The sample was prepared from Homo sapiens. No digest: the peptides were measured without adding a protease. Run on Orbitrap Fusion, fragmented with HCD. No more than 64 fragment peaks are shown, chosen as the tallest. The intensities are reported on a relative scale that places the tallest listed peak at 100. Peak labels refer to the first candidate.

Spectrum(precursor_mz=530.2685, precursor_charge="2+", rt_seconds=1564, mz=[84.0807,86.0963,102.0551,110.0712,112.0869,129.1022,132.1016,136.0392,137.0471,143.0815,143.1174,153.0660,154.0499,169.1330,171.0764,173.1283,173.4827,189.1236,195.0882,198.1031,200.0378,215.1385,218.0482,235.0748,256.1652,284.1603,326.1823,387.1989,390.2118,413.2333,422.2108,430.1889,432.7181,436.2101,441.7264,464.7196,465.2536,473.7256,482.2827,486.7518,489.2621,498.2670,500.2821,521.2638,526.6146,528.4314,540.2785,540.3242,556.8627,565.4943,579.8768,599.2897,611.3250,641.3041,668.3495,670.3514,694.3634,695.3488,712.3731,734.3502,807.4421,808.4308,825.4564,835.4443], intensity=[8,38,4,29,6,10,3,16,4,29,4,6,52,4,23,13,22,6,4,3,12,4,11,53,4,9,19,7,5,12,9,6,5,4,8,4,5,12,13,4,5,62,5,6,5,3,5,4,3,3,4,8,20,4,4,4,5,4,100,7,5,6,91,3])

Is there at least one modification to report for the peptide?
Modified: yes (oxidation on M2).

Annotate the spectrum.
132.1016: y1 +L
189.1236: y2 +G
326.1823: y3 +H
482.2827: y4 +R
611.3250: y5 +E
712.3731: y6 +T
825.4564: y7 +I
413.2333: y7^2
486.7518: y8^2 +M(ox)
235.0748: b2 +SM(ox)
734.3502: b6
436.2101: b7^2 +H
464.7196: b8^2 +G
465.2536: y4-17
694.3634: y6-18
695.3488: y6-17
807.4421: y7-18
808.4308: y7-17
171.0764: b2-64
284.1603: b3-64
670.3514: b6-64
498.2670: precursor-64^2
521.2638: precursor-18^2
195.0882: internal HG
215.1385: internal IT
387.1989: internal TER
500.2821: internal ITER
86.0963: Imm-L/I
102.0551: Imm-E
110.0712: Imm-H
112.0869: Imm-R-17

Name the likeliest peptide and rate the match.
SM(ox)ITERHGL (prob. 0.99)

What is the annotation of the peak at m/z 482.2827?
Ion: y4. m/z: 482.2827. Corresponds to the last 4 residues (RHGL), charge 1+.